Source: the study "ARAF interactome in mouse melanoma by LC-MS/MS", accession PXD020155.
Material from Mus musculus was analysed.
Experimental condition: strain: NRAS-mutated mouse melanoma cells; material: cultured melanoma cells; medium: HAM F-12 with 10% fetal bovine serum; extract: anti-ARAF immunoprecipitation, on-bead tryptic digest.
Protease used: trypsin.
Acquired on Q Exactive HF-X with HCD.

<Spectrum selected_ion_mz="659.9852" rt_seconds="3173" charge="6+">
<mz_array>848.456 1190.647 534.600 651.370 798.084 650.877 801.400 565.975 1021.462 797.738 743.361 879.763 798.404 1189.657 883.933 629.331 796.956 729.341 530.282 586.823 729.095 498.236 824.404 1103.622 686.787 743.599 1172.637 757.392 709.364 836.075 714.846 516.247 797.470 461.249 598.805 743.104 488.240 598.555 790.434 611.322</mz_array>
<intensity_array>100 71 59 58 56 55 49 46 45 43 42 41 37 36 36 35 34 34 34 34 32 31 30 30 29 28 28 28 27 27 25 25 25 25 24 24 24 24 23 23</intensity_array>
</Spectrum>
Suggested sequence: TPMSVLQQTGGSMMDGPGPRIPDHPRSSVPENHAQSR
Chance of being right: 0.60
Assigned peaks:
461.249 → y4
498.236 → b5-H2O
516.247 → b5
534.600 → y14+++
611.322 → b6-H2O
629.331 → b6
757.392 → b7
797.738 → y22+++
801.400 → y14++
836.075 → y23+++
879.763 → y24+++